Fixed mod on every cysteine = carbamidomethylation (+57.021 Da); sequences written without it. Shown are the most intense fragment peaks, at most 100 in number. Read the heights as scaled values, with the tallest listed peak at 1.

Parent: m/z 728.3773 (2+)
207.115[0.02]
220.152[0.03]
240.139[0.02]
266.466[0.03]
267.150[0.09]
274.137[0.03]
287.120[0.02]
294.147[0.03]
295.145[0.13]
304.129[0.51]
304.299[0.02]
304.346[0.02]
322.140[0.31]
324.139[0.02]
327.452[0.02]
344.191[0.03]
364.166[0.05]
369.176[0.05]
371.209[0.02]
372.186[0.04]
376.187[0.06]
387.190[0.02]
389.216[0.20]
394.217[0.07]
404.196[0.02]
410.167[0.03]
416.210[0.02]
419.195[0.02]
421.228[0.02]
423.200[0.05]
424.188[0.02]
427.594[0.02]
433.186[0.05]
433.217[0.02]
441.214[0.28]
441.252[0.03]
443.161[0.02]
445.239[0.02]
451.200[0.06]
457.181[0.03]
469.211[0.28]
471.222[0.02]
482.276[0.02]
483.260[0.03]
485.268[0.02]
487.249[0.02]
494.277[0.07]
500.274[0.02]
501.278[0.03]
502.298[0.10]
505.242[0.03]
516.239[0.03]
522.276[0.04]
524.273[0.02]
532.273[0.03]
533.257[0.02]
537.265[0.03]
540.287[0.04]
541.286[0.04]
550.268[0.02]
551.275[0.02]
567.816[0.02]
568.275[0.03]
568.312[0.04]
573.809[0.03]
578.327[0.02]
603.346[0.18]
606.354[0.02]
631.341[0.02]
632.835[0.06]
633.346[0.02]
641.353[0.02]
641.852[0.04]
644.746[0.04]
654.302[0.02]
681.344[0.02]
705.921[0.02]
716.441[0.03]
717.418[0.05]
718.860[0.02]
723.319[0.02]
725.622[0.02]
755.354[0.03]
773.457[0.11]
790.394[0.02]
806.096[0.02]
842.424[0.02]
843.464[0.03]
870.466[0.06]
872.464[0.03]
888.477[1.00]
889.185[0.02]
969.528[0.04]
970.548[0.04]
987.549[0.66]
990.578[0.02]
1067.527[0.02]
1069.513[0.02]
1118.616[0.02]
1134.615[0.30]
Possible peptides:
1. SSFFVN(deam)GLTLGGQK: 99%
Modified residues: deamidation on N6; Precursor mass error: -0.3 ppm; Intensity explained: 71%; Bonds covered: 9 of 13; Neutral mass: 1454.740 Da; Order not fixed by the main ion series: G11-K14
Explained peaks:
* 389.216 = y4
* 502.298 = y5
* 603.346 = y6
* 716.441 = y7
* 773.457 = y8
* 888.477 = y9
* 987.549 = y10
* 494.277 = y10^2
* 1134.615 = y11
* 567.816 = y11^2
* 641.353 = y12^2
* 322.140 = b3
* 469.211 = b4
* 568.275 = b5
* 1067.527 = b10
* 372.186 = y4-17
* 485.268 = y5-17
* 870.466 = y9-18
* 969.528 = y10-18
* 632.835 = y12-17^2
* 304.129 = b3-18
* 451.200 = b4-18
* 550.268 = b5-18
* 294.147 = a3
* 441.214 = a4
* 267.150 = FF-28 internal
* 295.145 = FF internal
* 387.190 = N(deam)GLT internal
* 419.195 = FVN(deam)G internal

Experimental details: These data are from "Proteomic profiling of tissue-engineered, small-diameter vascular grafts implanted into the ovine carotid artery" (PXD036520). The sample under study is from Ovis aries. Digest: trypsin. Source instrument: timsTOF Pro.